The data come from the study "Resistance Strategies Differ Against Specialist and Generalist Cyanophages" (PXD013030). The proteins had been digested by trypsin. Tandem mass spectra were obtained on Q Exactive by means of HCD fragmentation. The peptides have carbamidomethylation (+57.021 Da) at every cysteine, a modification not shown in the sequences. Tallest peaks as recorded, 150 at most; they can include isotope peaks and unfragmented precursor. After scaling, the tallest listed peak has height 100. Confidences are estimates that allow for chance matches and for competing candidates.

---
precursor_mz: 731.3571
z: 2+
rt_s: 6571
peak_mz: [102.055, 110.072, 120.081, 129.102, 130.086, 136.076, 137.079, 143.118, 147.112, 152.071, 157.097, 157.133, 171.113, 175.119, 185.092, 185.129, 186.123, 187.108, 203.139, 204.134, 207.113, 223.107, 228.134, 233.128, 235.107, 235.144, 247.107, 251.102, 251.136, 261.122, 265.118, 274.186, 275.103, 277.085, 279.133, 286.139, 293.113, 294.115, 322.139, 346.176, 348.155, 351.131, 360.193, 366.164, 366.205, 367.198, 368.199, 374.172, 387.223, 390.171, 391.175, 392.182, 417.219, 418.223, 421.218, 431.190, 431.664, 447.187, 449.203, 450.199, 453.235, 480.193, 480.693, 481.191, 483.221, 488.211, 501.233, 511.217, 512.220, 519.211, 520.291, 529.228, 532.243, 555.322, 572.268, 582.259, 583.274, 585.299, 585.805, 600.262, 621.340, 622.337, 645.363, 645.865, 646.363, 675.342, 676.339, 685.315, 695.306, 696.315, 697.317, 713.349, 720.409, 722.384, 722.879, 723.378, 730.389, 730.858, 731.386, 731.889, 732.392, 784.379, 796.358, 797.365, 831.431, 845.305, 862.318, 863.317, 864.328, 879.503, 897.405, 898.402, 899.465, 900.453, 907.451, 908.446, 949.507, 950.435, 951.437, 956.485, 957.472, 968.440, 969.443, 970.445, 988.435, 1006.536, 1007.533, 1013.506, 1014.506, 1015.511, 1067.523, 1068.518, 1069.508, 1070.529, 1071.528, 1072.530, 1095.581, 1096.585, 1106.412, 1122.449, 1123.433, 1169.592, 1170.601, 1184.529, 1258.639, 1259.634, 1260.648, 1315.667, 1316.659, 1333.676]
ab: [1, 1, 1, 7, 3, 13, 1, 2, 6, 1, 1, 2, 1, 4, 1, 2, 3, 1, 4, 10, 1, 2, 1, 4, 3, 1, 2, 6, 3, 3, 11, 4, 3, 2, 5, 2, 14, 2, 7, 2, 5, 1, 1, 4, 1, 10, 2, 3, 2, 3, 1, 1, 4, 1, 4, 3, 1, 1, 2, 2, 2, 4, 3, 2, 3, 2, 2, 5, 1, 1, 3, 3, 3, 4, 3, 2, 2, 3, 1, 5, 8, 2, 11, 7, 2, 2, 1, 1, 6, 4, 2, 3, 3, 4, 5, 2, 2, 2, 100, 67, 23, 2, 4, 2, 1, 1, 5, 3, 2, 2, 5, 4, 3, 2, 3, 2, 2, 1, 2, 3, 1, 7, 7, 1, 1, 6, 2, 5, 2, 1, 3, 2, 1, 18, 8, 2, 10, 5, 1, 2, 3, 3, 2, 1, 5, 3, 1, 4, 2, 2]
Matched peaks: y1 (175.119), y2 (274.186), y7 (899.465), y8 (956.485), y9 (1013.506), y10 (1070.529), y11 (1169.592), y11++ (585.299), b2 (293.113), b4 (449.203), y6-NH3++ (360.193), b2-H2O (275.103), b3-H2O (374.172), b4-H2O (431.190), b5-H2O (488.211), a1 (102.055), a2 (265.118), imm. Y (136.076), imm. Y M+1 (137.079), b2 M+1 (294.115), y11++ M+1 (585.805), y9 M+1 (1014.506), y9 M+2 (1015.511), y10 M+1 (1071.528), y10 M+2 (1072.530), y11 M+1 (1170.601)
Candidate peptides:
  EYVGGGYVTVM(+31.99)VR (confidence 0.85)
PTMs: dioxidation on M11 | Mass error: +1.8 ppm | Share of listed intensity explained: 17% | Bond coverage: 7 of 12 | Measured neutral mass: 1460.700 Da | Stretches of unproven order: E1-Y2, Y7-M11